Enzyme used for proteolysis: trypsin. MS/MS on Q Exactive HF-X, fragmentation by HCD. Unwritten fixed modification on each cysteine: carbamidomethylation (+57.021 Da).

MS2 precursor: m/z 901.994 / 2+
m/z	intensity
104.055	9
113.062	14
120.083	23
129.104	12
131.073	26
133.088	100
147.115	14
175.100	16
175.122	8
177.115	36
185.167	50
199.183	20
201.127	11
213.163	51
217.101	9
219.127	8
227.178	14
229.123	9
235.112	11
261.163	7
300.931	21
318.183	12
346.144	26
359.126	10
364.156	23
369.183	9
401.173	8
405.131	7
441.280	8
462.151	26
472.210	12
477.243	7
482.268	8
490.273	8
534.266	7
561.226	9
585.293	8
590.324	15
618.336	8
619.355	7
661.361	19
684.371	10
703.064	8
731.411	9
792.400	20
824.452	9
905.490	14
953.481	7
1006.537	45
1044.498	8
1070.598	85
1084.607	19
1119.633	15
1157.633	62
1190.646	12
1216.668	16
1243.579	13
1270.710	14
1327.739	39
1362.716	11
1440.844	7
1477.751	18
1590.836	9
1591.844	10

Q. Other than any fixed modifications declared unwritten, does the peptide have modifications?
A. None.

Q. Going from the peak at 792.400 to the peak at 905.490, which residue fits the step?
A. The peaks are 113.090 apart, matching leucine or isoleucine (L/I) with residue mass 113.084.

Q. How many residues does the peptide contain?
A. A total of 17 residues.

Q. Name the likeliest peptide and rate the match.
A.
1) LVIDGDAITLMASENLK, probability 0.99

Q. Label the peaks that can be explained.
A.
ion	m/z
b2	213.163
a2	185.167
y9	1006.537
y7	792.400
y6	661.361
y14	1477.751
y5	590.324
y10	1119.633
y8	905.490
y1	147.115
y1-H2O	129.104
y13	1362.716
b7	684.371
y15 isotope	1591.844
int DGDA	359.126
imm(M)	104.055
y15	1590.836
int IDGD	401.173
b4	441.280

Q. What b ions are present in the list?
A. b2, b4 and b7.

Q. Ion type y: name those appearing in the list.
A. y1, y5, y6, y7, y8, y9, y10, y13, y14 and y15.

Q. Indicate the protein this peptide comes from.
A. ADP-dependent (S)-NAD(P)H-hydrate dehydratase (nnrD, A0AAW8RDM8, Carnobacterium divergens), residues 125 to 141.